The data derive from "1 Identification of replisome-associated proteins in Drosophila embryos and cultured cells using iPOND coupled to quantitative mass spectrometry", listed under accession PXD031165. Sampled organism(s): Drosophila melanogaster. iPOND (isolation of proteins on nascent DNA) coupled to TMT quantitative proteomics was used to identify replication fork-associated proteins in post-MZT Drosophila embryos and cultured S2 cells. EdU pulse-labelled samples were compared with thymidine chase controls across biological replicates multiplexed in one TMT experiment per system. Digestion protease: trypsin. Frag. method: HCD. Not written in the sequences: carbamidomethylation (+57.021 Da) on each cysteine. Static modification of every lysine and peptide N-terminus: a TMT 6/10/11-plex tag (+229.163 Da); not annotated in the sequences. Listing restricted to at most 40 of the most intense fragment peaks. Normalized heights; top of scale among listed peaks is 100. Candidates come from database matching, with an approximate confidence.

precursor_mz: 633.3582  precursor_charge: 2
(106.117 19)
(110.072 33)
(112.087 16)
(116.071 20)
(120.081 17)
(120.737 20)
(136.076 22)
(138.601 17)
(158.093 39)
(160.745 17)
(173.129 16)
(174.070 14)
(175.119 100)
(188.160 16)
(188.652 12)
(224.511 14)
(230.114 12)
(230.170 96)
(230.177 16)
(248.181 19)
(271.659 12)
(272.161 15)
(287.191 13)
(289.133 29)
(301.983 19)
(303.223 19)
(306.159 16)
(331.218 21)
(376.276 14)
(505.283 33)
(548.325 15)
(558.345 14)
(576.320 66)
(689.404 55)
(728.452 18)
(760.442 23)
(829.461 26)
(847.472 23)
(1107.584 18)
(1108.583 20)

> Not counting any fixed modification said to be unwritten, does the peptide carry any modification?
No, none to report.

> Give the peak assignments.
175.119	y1 +R
306.159	y2 +M
331.218	b1 +T
505.283	b3 +SS
576.320	b4 +A
689.404	b5 +L
760.442	b6 +A
847.472	b7 +S
158.093	y1-17
289.133	y2-17
829.461	b7-18
303.223	a1
548.325	a4
272.161	int SAL
112.087	immonium R-17
230.170	whole tag

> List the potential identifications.
TSSALASLMR (99%)

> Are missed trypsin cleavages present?
It has none.

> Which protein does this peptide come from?
FI23980p1 (Gpkow, Q9VES0), residues 64 to 73.

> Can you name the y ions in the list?
y1 and y2.